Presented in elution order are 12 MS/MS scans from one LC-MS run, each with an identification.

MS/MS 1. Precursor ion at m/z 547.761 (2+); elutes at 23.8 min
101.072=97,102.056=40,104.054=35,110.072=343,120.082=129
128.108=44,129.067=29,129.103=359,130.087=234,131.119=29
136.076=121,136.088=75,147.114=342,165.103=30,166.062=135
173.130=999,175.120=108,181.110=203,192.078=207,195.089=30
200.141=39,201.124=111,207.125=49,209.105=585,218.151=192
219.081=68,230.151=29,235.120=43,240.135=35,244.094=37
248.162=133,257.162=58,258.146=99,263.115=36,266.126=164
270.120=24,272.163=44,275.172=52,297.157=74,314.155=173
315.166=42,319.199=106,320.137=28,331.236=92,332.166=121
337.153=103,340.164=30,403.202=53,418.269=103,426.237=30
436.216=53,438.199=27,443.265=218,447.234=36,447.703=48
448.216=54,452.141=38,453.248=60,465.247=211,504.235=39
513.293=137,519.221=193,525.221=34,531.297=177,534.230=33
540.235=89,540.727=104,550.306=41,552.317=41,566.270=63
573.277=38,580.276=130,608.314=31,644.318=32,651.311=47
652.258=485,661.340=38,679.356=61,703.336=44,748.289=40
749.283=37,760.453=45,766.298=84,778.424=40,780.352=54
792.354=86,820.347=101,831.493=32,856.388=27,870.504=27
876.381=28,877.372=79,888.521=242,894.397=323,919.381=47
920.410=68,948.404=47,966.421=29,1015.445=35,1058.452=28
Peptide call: SINEADPAQK and a sodium ion in place of a proton (+21.982 Da), position not fixed by the fragments (confidence 90%)
What each peak is:
101.072: imm(Q)
102.056: imm(E)
129.103: y1-H2O
130.087: y1-NH3
147.114: y1
173.130: a2
201.124: b2
257.162: y2-H2O
258.146: y2-NH3
275.172: y2
297.157: b3-H2O
315.166: b3
426.237: y4-NH3
443.265: y4
447.703: y8++
452.141: internal NEAD(+21.98)
580.276: y5
651.311: y6
652.258: b6
780.352: y7
792.354: a8
820.347: b8
876.381: y8-H2O
877.372: y8-NH3
894.397: y8
920.410: a9
948.404: b9

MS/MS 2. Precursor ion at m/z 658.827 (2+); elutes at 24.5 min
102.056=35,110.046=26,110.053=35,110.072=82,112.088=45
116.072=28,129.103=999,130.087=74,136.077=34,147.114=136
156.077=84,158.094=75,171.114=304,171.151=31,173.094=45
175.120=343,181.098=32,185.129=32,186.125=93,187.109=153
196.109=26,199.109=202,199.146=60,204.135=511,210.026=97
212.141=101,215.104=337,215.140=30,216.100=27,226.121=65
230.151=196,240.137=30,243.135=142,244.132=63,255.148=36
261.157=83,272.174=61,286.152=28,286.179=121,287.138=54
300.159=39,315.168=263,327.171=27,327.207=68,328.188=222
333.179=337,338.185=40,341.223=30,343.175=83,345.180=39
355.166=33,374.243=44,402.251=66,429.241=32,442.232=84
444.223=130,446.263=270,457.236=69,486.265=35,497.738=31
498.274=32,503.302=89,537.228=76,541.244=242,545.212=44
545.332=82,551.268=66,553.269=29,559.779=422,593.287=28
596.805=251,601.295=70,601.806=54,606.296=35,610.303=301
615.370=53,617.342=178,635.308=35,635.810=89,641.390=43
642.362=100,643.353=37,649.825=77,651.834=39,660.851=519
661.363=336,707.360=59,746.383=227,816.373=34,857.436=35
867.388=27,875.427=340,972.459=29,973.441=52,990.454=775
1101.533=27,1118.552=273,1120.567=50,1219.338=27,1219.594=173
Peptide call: PTKDEENTGGIR (confidence 99%)
Chemical formula: C53H89N17O22 | Theoretical neutral mass: 1315.6368 Da | Cleavages seen: 9 of 11
What each peak is:
102.056: imm(E)
112.088: imm(R-NH3)
158.094: y1-NH3
171.114: a2
175.120: y1
181.098: b2-H2O
199.109: b2
216.100: internal TGG
327.171: internal TKD-H2O
327.207: b3
345.180: internal TKD
402.251: y4
442.232: b4
486.265: y5-NH3
503.302: y5
551.268: y10-NH3++
553.269: b5-H2O
559.779: y10++
601.295: y11-H2O++
610.303: y11++
617.342: y6
649.825: precursor-H2O++
746.383: y7
875.427: y8
990.454: y9
1101.533: y10-NH3
1118.552: y10
1219.594: y11

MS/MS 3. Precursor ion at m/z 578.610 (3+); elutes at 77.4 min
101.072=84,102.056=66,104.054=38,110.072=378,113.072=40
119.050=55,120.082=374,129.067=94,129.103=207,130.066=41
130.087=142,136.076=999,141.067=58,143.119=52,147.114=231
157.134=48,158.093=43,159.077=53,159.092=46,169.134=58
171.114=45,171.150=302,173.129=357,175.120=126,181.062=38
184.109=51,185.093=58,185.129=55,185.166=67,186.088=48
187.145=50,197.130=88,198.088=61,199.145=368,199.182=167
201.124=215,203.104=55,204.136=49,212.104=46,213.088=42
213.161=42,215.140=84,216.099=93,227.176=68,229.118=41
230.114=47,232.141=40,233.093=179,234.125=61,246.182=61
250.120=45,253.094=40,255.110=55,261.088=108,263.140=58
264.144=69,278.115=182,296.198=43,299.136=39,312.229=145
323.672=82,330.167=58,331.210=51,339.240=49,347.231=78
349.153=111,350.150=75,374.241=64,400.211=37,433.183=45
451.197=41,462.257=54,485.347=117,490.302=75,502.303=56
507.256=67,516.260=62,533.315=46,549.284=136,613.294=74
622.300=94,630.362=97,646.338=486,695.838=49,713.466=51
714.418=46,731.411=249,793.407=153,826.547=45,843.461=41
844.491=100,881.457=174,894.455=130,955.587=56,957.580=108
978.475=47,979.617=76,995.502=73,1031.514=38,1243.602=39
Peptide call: AGTNFPDHTFPSMVGR (confidence 99%)
Chemical formula: C76H112N22O23S | Theoretical neutral mass: 1732.7991 Da | Cleavages seen: 13 of 15
What each peak is:
101.072: a2
104.054: imm(M)
110.072: imm(H)
120.082: imm(F)
129.067: b2
158.093: y1-NH3
175.120: y1
212.104: b3-H2O
230.114: b3
232.141: y2
323.672: y6++
331.210: y3
350.150: internal PDH
451.197: internal PDHT
462.257: y4
507.256: y9-H2O++
516.260: y9++
549.284: y5
613.294: y11-H2O++
622.300: y11++
646.338: y6
695.838: y12++
793.407: y7
894.455: y8
1031.514: y9
1243.602: y11

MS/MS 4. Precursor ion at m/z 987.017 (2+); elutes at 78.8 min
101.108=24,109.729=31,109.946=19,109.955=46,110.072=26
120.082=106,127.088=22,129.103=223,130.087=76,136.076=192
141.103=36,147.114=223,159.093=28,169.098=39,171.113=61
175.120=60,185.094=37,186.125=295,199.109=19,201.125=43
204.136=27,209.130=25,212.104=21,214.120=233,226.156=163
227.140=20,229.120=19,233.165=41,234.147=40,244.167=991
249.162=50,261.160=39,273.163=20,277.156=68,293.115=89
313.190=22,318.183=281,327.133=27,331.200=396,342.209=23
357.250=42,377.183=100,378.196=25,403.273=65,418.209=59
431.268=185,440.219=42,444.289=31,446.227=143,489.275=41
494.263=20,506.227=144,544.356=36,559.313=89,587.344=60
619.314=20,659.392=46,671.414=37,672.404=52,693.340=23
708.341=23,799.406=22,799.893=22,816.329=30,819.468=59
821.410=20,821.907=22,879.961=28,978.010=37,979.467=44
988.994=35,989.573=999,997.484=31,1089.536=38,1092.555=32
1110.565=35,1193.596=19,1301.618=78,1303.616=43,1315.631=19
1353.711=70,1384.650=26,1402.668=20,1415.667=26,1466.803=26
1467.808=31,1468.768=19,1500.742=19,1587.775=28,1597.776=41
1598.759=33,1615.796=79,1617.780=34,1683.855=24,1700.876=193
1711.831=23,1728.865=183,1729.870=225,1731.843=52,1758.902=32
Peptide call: NVYEIGQERPDNISIPK picked at isotope +1 (confidence 99%)
Chemical formula: C86H138N24O29 | Theoretical neutral mass: 1971.0062 Da | Cleavages seen: 11 of 16
What each peak is:
101.108: imm(K)
129.103: y1-H2O
130.087: y1-NH3
136.076: imm(Y)
147.114: y1
186.125: a2
214.120: b2
226.156: y2-H2O
227.140: y2-NH3
244.167: y2
327.133: internal PDN
357.250: y3
377.183: b3
440.219: internal PDNI
444.289: y4
506.227: b4
619.314: b5
671.414: y6
708.341: b12++
799.893: b14-NH3++
879.961: y15++
978.010: precursor-NH3++
1089.536: b9
1301.618: b11
1353.711: y12
1415.667: b12
1466.803: y13
1467.808: y13 M+1
1597.776: b14-H2O
1598.759: b14-NH3
1615.796: b14
1700.876: a15
1711.831: b15-NH3
1728.865: b15
1729.870: b15 M+1
1758.902: y15

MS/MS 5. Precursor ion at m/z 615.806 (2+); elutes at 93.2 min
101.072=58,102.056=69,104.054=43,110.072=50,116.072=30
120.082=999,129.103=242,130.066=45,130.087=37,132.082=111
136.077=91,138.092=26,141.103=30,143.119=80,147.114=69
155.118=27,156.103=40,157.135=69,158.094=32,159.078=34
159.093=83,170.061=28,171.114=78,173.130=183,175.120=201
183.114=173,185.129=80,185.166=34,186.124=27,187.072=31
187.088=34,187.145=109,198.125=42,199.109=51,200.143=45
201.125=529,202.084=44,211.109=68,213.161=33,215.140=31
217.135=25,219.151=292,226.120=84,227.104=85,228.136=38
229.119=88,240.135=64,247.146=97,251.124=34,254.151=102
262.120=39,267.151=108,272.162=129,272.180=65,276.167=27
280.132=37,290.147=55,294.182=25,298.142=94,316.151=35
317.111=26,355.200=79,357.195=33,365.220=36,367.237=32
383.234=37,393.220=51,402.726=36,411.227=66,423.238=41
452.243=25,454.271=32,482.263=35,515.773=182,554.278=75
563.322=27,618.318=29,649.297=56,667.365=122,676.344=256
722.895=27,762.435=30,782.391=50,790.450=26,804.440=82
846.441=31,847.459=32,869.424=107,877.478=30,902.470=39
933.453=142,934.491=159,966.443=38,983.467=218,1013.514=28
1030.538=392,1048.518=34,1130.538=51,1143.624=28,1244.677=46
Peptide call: VFNSDLMFTR picked at isotope +1 (confidence 99%)
Chemical formula: C55H84N14O16S | Theoretical neutral mass: 1228.5910 Da | Cleavages seen: 9 of 9
What each peak is:
104.054: imm(M)
120.082: imm(F)
158.094: y1-NH3
175.120: y1
219.151: a2
247.146: b2
276.167: y2
298.142: internal SDL-H2O
316.151: internal SDL
317.111: internal NSD
423.238: y3
554.278: y4
667.365: y5
782.391: y6
869.424: y7
966.443: y8-NH3
983.467: y8
1130.538: y9

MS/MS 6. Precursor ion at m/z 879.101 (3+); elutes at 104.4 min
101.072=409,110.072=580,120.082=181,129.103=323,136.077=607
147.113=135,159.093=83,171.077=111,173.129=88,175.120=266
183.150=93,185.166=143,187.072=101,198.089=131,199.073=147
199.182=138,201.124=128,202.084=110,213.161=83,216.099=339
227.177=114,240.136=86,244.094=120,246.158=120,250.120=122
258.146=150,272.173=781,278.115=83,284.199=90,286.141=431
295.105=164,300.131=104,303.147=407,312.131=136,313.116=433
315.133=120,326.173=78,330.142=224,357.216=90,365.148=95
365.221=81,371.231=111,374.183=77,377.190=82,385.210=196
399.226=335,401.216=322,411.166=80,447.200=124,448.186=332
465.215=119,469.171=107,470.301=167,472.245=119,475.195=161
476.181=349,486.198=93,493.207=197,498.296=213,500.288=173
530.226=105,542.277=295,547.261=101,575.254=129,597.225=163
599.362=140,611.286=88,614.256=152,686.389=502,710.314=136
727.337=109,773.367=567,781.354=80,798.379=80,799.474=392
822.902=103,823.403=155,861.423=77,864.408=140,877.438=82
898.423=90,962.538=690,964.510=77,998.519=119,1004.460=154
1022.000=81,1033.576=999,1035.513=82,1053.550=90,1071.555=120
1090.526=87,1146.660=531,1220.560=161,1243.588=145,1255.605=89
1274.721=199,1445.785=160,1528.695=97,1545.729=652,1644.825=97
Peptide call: QSNYVN(+0.98)GIIVPLDGGAHNNQPAAHF picked at isotope +1 (confidence 90%)
Chemical formula: C116H172N34O37 | Theoretical neutral mass: 2633.2623 Da | Cleavages seen: 10 of 24
What each peak is:
101.072: a1
110.072: imm(H)
120.082: imm(F)
136.077: imm(Y)
198.089: b2-H2O
199.073: b2-NH3
216.099: b2
240.136: internal PAA
284.199: internal GII
286.141: internal N(+0.98)GI
303.147: y2
312.131: b3-H2O
313.116: b3-NH3
326.173: internal PLD
330.142: b3
365.148: internal SNY
374.183: y3
385.210: internal VN(+0.98)GI
399.226: internal N(+0.98)GII
465.215: a4
475.195: b4-H2O
476.181: b4-NH3
493.207: b4
542.277: y5
575.254: b5-NH3
773.367: y15++
822.902: y16++
823.403: y16++ M+1
898.423: y8
1071.555: y21++
1220.560: y12
1528.695: y15-NH3
1545.729: y15

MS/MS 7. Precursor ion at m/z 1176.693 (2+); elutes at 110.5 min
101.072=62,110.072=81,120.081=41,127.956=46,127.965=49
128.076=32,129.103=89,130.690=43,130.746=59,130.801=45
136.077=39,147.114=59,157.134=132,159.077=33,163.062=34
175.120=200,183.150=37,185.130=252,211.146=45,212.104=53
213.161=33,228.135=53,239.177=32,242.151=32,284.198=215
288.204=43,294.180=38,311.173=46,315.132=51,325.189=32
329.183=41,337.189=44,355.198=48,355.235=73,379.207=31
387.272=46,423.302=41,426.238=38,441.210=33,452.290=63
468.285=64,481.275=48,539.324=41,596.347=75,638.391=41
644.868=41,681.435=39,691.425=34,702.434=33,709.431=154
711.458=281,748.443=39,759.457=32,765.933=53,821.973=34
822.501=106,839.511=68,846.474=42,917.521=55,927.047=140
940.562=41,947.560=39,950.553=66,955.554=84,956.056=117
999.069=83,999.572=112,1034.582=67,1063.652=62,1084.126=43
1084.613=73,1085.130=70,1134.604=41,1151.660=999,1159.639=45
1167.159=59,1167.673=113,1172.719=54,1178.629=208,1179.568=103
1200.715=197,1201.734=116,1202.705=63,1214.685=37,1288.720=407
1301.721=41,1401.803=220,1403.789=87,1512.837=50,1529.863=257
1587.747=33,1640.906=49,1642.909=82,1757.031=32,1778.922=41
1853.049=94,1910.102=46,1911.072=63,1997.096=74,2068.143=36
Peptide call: AIVASGPLIQLHPNTQPNIVLR picked at isotope +1 (confidence 99%)
Chemical formula: C106H179N31O29 | Theoretical neutral mass: 2350.3485 Da | Cleavages seen: 17 of 21
What each peak is:
101.072: imm(Q)
110.072: imm(H)
157.134: a2
159.077: internal AS
175.120: y1
183.150: internal PL-CO
185.130: b2
211.146: internal PL
212.104: internal PN
213.161: internal IV
228.135: internal NI
242.151: internal IQ
284.198: b3
288.204: y2
325.189: internal PNI
355.198: internal SGPL
355.235: b4
379.207: internal QLH
387.272: y3
441.210: internal PNTQ
452.290: internal PLIQ
481.275: b6-H2O
596.347: b7
644.868: y11++
681.435: a8
691.425: b8-H2O
702.434: internal PLIQLH
709.431: b8
711.458: y6
821.973: y14++
822.501: b9
839.511: y7
927.047: y16++
940.562: y8
950.553: b10
955.554: y17++
956.056: y17++ M+1
999.069: y18++
999.572: y18++ M+1
1034.582: y19++
1063.652: b11
1084.126: y20++
1151.660: y10
1167.159: precursor-H2O++
1167.673: precursor-NH3++
1172.719: a12
1200.715: b12
1288.720: y11
1401.803: y12
1512.837: b15
1529.863: y13
1640.906: b16
1853.049: y16
1910.102: y17
1997.096: y18
2068.143: y19

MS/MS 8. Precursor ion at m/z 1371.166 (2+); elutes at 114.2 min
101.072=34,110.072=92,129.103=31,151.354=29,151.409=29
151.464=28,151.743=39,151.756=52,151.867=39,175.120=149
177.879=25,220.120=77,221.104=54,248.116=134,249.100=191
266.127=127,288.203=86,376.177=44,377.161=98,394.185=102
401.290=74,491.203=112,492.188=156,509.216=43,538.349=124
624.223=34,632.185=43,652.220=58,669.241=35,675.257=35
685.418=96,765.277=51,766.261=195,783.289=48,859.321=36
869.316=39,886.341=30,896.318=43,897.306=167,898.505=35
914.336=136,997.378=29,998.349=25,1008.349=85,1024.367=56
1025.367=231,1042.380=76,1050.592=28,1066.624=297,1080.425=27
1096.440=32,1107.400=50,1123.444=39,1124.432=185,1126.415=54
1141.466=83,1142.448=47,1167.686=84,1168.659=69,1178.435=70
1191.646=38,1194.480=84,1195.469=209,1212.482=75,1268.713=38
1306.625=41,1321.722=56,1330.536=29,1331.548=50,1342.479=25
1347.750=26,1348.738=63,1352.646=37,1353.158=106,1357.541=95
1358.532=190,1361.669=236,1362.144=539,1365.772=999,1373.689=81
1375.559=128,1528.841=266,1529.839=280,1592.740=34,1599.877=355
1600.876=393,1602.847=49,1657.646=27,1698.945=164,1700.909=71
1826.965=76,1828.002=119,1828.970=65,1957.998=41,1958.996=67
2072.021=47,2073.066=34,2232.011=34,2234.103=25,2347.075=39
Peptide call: QHQDC(+57.02)NMQVAYPTTPANVFHLLR picked at isotope +1 (confidence 99%)
Chemical formula: C119H182N36O35S2 | Theoretical neutral mass: 2739.3010 Da | Cleavages seen: 19 of 22
What each peak is:
101.072: a1
110.072: imm(H)
175.120: y1
248.116: b2-H2O
249.100: b2-NH3
266.127: b2
288.203: y2
376.177: b3-H2O
377.161: b3-NH3
394.185: b3
401.290: y3
491.203: b4-H2O
492.188: b4-NH3
509.216: b4
538.349: y4
652.220: b5-NH3
669.241: b5
685.418: y5
765.277: b6-H2O
766.261: b6-NH3
783.289: b6
886.341: a7
896.318: b7-H2O
897.306: b7-NH3
914.336: b7
1024.367: b8-H2O
1025.367: b8-NH3
1042.380: b8
1066.624: y9
1123.444: b9-H2O
1124.432: b9-NH3
1141.466: b9
1167.686: y10
1194.480: b10-H2O
1195.469: b10-NH3
1212.482: b10
1268.713: y11
1306.625: y22++
1347.750: y12-H2O
1348.738: y12-NH3
1357.541: b11-H2O
1358.532: b11-NH3
1361.669: precursor-H2O++
1362.144: precursor-NH3++
1365.772: y12
1375.559: b11
1528.841: y13
1529.839: y13 M+1
1599.877: y14
1600.876: y14 M+1
1698.945: y15

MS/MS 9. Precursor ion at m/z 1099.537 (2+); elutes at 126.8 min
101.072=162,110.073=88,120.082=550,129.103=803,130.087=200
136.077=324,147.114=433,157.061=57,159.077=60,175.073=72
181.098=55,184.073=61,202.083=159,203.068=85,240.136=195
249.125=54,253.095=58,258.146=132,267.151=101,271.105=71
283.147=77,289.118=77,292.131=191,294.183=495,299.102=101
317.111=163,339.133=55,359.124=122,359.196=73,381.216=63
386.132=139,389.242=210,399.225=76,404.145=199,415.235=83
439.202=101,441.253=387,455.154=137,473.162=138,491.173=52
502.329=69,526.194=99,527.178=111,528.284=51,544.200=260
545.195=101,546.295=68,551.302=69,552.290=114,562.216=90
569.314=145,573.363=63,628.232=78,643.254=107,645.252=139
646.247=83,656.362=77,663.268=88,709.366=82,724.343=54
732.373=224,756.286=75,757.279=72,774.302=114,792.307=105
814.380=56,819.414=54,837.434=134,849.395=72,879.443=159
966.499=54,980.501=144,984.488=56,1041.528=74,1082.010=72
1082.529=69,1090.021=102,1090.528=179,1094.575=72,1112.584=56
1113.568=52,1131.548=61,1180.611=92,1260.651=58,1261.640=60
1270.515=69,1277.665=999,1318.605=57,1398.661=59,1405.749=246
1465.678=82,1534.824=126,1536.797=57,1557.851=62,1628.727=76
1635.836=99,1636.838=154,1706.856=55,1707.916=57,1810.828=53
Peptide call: DSNSSATEKPSLTFYQFFK picked at isotope +1 (confidence 99%)
Chemical formula: C100H145N23O33 | Theoretical neutral mass: 2196.0375 Da | Cleavages seen: 17 of 18
What each peak is:
101.072: imm(Q)
120.082: imm(F)
129.103: y1-H2O
130.087: y1-NH3
136.077: imm(Y)
147.114: y1
159.077: internal SA
175.073: a2
184.073: internal SN-H2O
202.083: internal SN
203.068: b2
240.136: internal EK-H2O
249.125: internal TF
258.146: internal EK
289.118: a3
292.131: internal YQ
294.183: y2
299.102: b3-H2O
317.111: b3
359.196: internal TEK
386.132: b4-H2O
399.225: internal PSLT
404.145: b4
439.202: internal FYQ
441.253: y3
473.162: b5-H2O
491.173: b5
544.200: b6-H2O
545.195: b6-NH3
546.295: internal PSLTF
551.302: y4-H2O
552.290: y4-NH3
562.216: b6
569.314: y4
645.252: b7-H2O
646.247: b7-NH3
663.268: b7
724.343: b14-H2O++
732.373: y5
774.302: b8-H2O
792.307: b8
879.443: y6
980.501: y7
1041.528: y18++
1090.021: precursor-H2O++
1090.528: precursor-NH3++
1180.611: y9
1260.651: y10-NH3
1277.665: y10
1318.605: b13
1405.749: y11
1465.678: b14
1534.824: y12
1628.727: b15
1635.836: y13
1636.838: y13 M+1
1706.856: y14

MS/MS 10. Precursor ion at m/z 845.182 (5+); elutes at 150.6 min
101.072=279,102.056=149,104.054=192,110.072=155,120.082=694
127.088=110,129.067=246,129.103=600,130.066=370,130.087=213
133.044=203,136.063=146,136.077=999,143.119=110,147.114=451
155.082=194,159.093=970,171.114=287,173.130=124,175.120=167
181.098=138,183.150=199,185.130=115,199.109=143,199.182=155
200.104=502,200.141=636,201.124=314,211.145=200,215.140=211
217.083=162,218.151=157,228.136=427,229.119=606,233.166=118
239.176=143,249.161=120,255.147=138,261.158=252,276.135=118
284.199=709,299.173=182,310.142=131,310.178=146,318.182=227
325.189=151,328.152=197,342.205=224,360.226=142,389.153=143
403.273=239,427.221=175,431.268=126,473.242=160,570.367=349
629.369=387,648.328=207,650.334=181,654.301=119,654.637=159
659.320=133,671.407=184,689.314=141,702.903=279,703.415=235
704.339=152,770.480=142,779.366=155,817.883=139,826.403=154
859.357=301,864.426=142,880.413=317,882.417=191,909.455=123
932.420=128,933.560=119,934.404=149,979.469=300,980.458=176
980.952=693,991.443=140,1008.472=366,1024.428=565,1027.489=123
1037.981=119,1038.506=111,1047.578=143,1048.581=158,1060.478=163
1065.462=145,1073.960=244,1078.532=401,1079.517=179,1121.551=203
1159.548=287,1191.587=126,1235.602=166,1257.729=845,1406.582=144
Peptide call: GAAMGC(+57.02)SNPHPHGQAWC(+57.02)LDVIPTEVKDELDNMSEYYK picked at isotope +2 (confidence 90%)
Chemical formula: C181H271N49O60S4 | Theoretical neutral mass: 4218.8544 Da | Cleavages seen: 12 of 36
What each peak is:
101.072: a2
102.056: imm(E)
104.054: imm(M)
110.072: imm(H)
129.067: b2
129.103: y1-H2O
130.087: y1-NH3
133.044: imm(C(cam))
136.077: imm(Y)
147.114: y1
159.093: imm(W)
200.104: b3
310.142: internal PTE-H2O
310.178: y2
328.152: internal PTE
389.153: internal C(+57.02)LD
427.221: internal PTEV
473.242: y3
654.301: y16+++
654.637: y16+++ M+1
689.314: y5
932.420: y15++
934.404: y7
980.952: y16++
1024.428: b19++
1073.960: b20++
1406.582: y11

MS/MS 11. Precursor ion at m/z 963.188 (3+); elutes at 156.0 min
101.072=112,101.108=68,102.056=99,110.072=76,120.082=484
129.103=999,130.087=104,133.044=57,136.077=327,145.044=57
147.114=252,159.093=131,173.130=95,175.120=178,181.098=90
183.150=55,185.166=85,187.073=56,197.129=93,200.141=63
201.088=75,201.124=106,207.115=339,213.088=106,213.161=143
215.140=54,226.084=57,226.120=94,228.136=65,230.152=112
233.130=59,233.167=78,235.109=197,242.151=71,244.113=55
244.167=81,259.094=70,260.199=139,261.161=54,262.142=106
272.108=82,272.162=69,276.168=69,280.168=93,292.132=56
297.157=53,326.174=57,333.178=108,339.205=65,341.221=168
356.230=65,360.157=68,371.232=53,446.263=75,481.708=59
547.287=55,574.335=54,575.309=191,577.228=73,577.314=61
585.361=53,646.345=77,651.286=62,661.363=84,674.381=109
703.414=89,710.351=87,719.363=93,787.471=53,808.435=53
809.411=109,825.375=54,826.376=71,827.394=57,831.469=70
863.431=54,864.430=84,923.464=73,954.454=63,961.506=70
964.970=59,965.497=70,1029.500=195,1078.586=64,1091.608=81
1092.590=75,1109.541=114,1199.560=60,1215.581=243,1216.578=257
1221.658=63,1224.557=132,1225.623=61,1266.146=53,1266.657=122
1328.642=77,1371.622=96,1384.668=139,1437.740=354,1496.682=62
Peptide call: KNLSFIQFIETKPDFYQIVGEEIK picked at isotope +1 (confidence 98%)
Chemical formula: C136H208N30O39 | Theoretical neutral mass: 2885.5215 Da | Cleavages seen: 13 of 23
What each peak is:
101.072: imm(Q)
101.108: a1
102.056: imm(E)
120.082: imm(F)
129.103: y1-H2O
130.087: y1-NH3
136.077: imm(Y)
147.114: y1
226.120: b2-NH3
260.199: y2
339.205: b3-NH3
341.221: internal QIV
356.230: b3
360.157: internal PDF
371.232: y3-H2O
575.309: y5
661.363: b11++
674.381: y6
703.414: b6
710.351: y12-H2O++
719.363: y12++
787.471: y7
831.469: b7
961.506: b8-NH3
1078.586: y9
1091.608: b9
1225.623: y10
1266.146: y21++
1266.657: y21++ M+1
1437.740: y12

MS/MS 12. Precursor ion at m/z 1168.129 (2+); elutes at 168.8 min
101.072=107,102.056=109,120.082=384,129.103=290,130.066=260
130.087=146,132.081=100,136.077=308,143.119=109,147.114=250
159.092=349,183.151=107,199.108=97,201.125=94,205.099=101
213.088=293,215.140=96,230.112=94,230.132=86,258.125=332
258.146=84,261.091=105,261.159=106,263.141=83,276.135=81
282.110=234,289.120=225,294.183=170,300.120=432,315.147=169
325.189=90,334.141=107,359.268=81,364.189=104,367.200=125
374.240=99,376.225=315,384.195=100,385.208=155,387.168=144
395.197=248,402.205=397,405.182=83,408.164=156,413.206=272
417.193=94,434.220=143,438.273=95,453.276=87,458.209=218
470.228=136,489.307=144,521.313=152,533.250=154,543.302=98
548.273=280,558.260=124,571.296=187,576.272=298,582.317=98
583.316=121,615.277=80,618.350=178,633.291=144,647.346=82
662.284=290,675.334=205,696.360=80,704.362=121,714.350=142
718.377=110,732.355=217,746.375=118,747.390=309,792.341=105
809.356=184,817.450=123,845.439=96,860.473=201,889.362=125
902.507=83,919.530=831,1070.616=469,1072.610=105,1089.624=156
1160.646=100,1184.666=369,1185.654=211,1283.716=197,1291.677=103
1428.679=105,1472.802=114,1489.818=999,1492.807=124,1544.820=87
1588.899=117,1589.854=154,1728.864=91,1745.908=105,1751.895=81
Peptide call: GIPDSLYVPTMAGIPTSLFLNK picked at isotope +1 (confidence 99%)
Chemical formula: C108H172N24O31S | Theoretical neutral mass: 2333.2341 Da | Cleavages seen: 11 of 21
What each peak is:
120.082: imm(F)
129.103: y1-H2O
130.087: y1-NH3
136.077: imm(Y)
143.119: a2
147.114: y1
261.159: y2
282.110: internal PDS-H2O
300.120: internal PDS
364.189: internal SLY
374.240: y3
376.225: internal LYV
413.206: internal IPDS
458.209: internal PTMAG
470.228: b5
521.313: y4
571.296: internal PTMAGI
576.272: internal PDSLY
583.316: b6
675.334: internal PDSLYV
718.377: a7
746.375: b7
817.450: a8
845.439: b8
902.507: y8-NH3
919.530: y8
1072.610: y10-NH3
1089.624: y10
1160.646: y11
1472.802: y14-NH3
1489.818: y14
1588.899: y15

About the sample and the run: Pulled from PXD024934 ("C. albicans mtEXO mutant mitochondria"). Taxon: Candida albicans. Isolated mitochondria; filter-aided sample preparation with trypsin digestion on 30 kDa spin filters; LC-MS/MS on an LTQ Orbitrap Elite. Sample conditions: material: isolated mitochondria; extract: FASP trypsin digest. The digesting enzyme was trypsin. The spectra come from LTQ Orbitrap Elite, and fragmentation was by HCD.